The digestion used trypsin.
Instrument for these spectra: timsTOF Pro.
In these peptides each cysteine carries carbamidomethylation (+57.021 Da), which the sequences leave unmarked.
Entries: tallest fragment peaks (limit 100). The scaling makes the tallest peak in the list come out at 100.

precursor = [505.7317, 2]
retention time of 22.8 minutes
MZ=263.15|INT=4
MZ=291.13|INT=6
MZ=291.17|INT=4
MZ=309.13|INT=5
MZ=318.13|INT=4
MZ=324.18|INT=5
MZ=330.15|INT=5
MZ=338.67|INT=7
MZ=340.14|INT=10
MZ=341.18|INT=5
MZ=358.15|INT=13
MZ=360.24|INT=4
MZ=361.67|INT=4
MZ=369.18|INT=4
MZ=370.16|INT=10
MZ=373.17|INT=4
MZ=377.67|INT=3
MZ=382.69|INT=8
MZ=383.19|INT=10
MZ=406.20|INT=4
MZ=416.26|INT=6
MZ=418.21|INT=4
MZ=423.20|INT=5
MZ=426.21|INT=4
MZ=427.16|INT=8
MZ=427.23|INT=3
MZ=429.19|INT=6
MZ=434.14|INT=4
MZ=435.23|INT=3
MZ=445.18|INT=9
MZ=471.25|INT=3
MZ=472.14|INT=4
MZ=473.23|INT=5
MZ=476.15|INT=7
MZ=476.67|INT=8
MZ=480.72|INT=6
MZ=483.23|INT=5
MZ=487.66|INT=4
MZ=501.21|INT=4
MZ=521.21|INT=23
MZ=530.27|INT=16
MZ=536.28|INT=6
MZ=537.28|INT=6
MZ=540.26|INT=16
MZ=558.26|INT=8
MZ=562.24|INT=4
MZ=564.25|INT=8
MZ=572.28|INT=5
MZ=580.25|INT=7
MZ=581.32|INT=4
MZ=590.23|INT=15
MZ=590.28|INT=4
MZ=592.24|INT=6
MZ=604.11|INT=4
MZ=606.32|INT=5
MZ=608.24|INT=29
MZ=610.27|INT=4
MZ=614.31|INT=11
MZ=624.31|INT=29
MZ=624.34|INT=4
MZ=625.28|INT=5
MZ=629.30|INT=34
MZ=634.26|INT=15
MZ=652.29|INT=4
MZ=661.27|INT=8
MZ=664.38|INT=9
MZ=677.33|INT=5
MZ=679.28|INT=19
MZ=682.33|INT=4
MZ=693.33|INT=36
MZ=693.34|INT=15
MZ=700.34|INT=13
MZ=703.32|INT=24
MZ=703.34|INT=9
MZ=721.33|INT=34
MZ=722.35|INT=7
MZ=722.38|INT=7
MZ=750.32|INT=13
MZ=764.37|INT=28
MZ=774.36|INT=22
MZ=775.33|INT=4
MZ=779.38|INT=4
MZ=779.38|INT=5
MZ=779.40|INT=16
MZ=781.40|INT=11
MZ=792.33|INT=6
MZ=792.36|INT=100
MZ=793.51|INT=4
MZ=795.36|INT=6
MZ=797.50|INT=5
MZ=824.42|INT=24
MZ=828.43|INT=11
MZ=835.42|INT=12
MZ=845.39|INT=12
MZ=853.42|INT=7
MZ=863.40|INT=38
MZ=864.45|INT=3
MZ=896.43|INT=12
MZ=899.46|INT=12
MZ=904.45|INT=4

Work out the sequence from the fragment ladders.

The precursor appears at m/z 505.7317 with charge 2+; its neutral mass is 1009.449 Da.

b-ion ladder, read starting at the N-terminus, from a single proton (1.007):
b? 358.15: +357.14 = an unassigned stretch
b? 521.21: +163.06 = Y
b? 608.24: +87.03 = S
b? 721.33: +113.09 = L/I
b? 792.36: +71.03 = A
b? 863.40: +71.04 = A
(MH+ - H2O) less the final b ion: 129.05 = E

Combined: <gap 357.14>YSLAAE. These steps give only the mass of each gap. Leu and Ile weigh the same, so both are written L.

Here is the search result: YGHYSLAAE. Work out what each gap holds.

357.14 = YGH (calculated 357.144)
Whole peptide: calculated 1009.451 Da, measured 1009.449.

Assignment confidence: 98%
Peak labels: 340.14 (b_3-H2O) | 358.15 (b_3) | 423.20 (b_8-H2O++) | 521.21 (b_4) | 580.25 (a_5) | 590.23 (b_5-H2O) | 608.24 (b_5) | 693.33 (a_6) | 703.32 (b_6-H2O) | 721.33 (b_6) | 764.37 (a_7) | 774.36 (b_7-H2O) | 792.36 (b_7) | 845.39 (b_8-H2O) | 863.40 (b_8)